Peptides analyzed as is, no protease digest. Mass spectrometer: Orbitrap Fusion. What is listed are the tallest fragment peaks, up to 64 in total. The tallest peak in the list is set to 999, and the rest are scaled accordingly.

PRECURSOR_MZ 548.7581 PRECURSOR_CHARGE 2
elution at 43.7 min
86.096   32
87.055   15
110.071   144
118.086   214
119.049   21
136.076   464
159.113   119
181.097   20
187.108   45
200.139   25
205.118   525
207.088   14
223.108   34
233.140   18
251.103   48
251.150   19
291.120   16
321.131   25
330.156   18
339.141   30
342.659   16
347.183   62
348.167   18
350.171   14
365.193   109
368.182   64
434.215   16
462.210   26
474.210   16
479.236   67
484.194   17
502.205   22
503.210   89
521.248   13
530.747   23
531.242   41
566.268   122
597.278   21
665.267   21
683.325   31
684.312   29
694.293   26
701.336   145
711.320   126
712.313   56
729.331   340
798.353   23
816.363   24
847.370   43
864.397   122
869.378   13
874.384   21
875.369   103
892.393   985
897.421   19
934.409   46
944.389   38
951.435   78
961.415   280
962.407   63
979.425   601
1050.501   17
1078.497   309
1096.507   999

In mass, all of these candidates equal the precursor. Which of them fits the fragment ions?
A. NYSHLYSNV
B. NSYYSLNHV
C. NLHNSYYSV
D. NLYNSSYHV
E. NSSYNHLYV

Choice C, NLHNSYYSV. Count of matched b and y ions: 3 for A, 2 for B, 11 for C, 3 for D and 3 for E.

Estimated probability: 0.99
Assigned peaks:
y1	118.09
y2	205.12
y3	368.18
y4	531.24
y7	869.38
b3	365.19
b4	479.24
b5	566.27
b6	729.33
b7	892.39
b8	979.43
y2-H2O	187.11
y3-H2O	350.17
b3-H2O	347.18
b3-NH3	348.17
b4-NH3	462.21
b6-H2O	711.32
b7-H2O	874.38
b7-NH3	875.37
b8-H2O	961.42
b8-NH3	962.41
a1	87.06
a2	200.14
a6	701.34
a7	864.40
a8	951.44
p	1096.51
int SY-CO	223.11
int SY	251.10
int LH	251.15
int HNS-H2O	321.13
int HNS	339.14
int HNSY	502.21
imm L/I	86.10
imm H	110.07
imm Y	136.08